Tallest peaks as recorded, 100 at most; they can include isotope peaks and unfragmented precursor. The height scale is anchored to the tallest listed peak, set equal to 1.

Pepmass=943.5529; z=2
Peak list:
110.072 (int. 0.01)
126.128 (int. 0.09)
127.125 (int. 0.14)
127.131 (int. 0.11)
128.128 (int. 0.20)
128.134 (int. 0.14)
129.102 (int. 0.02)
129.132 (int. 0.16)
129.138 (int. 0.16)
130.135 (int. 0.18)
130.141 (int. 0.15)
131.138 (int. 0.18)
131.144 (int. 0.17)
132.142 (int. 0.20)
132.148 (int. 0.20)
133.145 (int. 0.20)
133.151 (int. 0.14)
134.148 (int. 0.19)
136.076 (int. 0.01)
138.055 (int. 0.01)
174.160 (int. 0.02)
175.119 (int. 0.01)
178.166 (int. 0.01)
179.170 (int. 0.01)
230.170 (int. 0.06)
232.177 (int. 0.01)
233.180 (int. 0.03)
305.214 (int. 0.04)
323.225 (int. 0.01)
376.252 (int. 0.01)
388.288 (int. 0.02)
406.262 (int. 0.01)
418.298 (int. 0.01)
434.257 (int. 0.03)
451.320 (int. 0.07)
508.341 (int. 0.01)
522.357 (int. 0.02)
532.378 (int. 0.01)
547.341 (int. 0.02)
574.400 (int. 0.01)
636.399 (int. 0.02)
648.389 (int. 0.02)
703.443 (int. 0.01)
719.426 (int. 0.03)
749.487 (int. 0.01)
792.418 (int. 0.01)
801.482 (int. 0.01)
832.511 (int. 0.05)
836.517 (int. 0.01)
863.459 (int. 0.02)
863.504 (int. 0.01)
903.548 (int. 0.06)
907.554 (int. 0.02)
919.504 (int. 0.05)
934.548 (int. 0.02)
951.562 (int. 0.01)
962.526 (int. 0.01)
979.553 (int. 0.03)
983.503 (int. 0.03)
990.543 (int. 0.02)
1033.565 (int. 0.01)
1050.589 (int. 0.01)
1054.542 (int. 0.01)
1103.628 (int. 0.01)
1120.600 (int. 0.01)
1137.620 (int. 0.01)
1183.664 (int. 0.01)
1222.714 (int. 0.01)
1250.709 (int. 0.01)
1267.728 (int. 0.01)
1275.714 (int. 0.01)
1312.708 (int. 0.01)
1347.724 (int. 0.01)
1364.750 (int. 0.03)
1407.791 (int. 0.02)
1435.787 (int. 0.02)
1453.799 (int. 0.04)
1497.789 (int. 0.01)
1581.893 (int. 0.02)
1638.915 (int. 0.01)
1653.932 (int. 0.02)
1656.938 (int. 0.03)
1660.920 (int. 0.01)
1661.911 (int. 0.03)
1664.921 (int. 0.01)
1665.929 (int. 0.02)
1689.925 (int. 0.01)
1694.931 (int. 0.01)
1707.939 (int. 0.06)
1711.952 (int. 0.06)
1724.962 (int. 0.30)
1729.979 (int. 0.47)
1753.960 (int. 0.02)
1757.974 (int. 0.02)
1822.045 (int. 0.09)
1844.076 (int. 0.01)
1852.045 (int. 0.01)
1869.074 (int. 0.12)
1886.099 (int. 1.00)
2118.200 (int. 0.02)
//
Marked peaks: 126.128 [reporter ion]; 127.125 [reporter ion]; 127.131 [reporter ion]; 128.128 [reporter ion]; 128.134 [reporter ion]; 129.132 [reporter ion]; 129.138 [reporter ion]; 130.135 [reporter ion]; 130.141 [reporter ion]; 131.138 [reporter ion]; 131.144 [reporter ion]; 132.142 [reporter ion]; 132.148 [reporter ion]; 133.145 [reporter ion]; 133.151 [reporter ion]; 134.148 [reporter ion]; 305.214 [tag ion]; 418.298 [b1]; 451.320 [y1]; 522.357 [y2]; 574.400 [b2]; 636.399 [y3]; 703.443 [b3]; 749.487 [y4]; 836.517 [y5]; 907.554 [y6]; 934.548 [p-H2O++]; 951.562 [a5]; 962.526 [b5-NH3]; 979.553 [b5]; 1033.565 [b6-NH3]; 1050.589 [b6]; 1120.600 [b7-NH3]; 1137.620 [b7]; 1183.664 [y8]; 1222.714 [a8]; 1250.709 [b8]; 1312.708 [y9]; 1347.724 [b9-NH3]; 1364.750 [b9]; 1407.791 [a10]; 1435.787 [b10]; 1886.099 [p]
Shortlist:
1. [TMTpro]-LREFEASLNAK[TMTpro] - highly likely, 90%
Calculated monoisotopic mass: 1885.0918 Da
Bonds covered: 9 of 10
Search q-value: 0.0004
Organism: Python bivittatus
Observed mass: 1885.091 Da
Order taken from the database: F4-E5

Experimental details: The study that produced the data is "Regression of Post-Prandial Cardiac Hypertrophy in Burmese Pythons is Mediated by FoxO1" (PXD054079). The specimen is from Python bivittatus. Sample conditions: material: heart ventricle tissue; mixed: pooled feeding timepoints (TMT multiplex). The peptides come from proteins digested with trypsin. The mass spectrometer used for acquisition was Q Exactive HF-X. These are deconvoluted peaks, so an ion of higher charge, the precursor included, can appear at its 1+ m/z.